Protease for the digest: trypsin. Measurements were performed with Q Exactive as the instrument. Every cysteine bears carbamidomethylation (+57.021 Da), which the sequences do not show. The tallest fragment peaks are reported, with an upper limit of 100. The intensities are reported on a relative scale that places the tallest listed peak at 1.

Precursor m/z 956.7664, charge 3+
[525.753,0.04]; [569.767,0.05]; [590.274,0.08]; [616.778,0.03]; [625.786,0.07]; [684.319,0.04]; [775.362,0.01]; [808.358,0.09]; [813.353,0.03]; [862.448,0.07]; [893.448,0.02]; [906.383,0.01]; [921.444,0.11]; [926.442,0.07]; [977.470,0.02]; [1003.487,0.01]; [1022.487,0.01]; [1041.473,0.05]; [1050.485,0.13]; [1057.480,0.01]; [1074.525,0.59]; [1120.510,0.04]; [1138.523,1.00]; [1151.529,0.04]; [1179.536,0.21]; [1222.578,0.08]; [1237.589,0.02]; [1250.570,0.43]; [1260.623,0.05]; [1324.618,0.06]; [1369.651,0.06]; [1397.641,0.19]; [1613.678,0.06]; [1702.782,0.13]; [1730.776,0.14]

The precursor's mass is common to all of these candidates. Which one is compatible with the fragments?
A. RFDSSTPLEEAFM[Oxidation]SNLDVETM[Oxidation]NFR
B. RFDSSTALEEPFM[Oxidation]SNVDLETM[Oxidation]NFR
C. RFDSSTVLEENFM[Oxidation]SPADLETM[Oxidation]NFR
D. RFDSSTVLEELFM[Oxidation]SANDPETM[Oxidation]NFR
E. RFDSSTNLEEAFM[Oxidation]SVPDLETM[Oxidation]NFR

E - RFDSSTNLEEAFM[Oxidation]SVPDLETM[Oxidation]NFR.

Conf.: very high, 99%
Annotated peaks: 684.319 y5, 813.353 y6, 926.442 y7, 1041.473 y8, 1138.523 y9, 569.767 y9++, 1237.589 y10, 1324.618 y11, 808.358 b7, 921.444 b8, 1050.485 b9, 525.753 b9++, 1179.536 b10, 590.274 b10++, 1250.570 b11, 625.786 b11++, 1397.641 b12, 1730.776 b15, 862.448 y7-CH4SO, 977.470 y8-CH4SO, 1074.525 y9-CH4SO, 1120.510 y9-H2O, 1260.623 y11-CH4SO, 616.778 b11-H2O++, 1613.678 b14-H2O, 893.448 a8, 1222.578 a11, 1369.651 a12, 1702.782 a15